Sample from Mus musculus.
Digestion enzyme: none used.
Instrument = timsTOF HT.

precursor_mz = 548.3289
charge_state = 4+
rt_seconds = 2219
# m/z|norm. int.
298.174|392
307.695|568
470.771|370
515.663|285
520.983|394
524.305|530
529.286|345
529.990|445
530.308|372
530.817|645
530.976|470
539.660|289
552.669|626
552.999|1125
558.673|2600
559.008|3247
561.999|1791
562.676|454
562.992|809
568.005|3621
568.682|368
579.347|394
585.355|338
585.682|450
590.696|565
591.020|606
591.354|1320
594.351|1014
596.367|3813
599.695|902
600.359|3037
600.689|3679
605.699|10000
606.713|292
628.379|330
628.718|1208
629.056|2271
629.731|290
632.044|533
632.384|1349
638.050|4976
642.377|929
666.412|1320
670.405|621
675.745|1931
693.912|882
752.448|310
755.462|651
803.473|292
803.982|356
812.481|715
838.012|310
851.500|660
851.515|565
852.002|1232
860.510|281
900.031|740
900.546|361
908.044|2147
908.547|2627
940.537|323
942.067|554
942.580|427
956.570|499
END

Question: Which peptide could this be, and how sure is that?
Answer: MLRQILGQAKKHPSLIPLF
Estimated confidence: 0.99
Lower-ranked matches: n/a

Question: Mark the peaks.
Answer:
470.77: b(8)++
529.29: b(4)+
530.31: b(14)+++
568.01: b(15)+++
605.70: b(16)+++
638.05: b(17)+++
642.38: b(5)+
675.75: b(18)+++
693.91: b(12)-H2O++
755.46: b(6)+
812.48: b(7)+
851.50: b(15)++
852.00: b(15)++ 13C
908.04: b(16)++
908.55: b(16)++ 13C
940.54: b(8)+
956.57: b(17)++